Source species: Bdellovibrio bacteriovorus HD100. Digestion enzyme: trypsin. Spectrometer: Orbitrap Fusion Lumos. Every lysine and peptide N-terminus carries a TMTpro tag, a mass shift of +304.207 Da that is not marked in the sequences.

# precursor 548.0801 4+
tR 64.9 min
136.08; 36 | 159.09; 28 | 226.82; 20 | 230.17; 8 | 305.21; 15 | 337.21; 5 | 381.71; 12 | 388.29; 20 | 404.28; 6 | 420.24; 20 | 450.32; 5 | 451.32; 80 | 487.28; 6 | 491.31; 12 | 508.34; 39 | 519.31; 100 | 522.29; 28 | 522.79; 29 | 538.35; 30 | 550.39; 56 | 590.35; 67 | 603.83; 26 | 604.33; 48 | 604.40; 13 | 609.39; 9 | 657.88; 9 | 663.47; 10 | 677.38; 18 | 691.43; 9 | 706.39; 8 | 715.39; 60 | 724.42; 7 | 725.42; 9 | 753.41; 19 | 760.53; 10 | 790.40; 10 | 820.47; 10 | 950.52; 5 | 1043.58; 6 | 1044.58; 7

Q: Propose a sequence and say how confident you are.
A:
1. DIGYEKDPLVK, near certain

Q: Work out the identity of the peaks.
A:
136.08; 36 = imm Y | 159.09; 28 = ? | 226.82; 20 = ? | 230.17; 8 = ? | 305.21; 15 = cleaved tag | 337.21; 5 = ? | 381.71; 12 = ? | 388.29; 20 = ? | 404.28; 6 = ? | 420.24; 20 = b1 | 450.32; 5 = ? | 451.32; 80 = y1 | 487.28; 6 = ? | 491.31; 12 = ? | 508.34; 39 = ? | 519.31; 100 = ? | 522.29; 28 = ? | 522.79; 29 = ? | 538.35; 30 = ? | 550.39; 56 = y2 | 590.35; 67 = b3 | 603.83; 26 = ? | 604.33; 48 = ? | 604.40; 13 = ? | 609.39; 9 = ? | 657.88; 9 = b6++ | 663.47; 10 = y3 | 677.38; 18 = EKD internal | 691.43; 9 = ? | 706.39; 8 = b7-H2O++ | 715.39; 60 = b7++ | 724.42; 7 = ? | 725.42; 9 = ? | 753.41; 19 = b4 | 760.53; 10 = y4 | 790.40; 10 = ? | 820.47; 10 = b9++ | 950.52; 5 = ? | 1043.58; 6 = ? | 1044.58; 7 = ?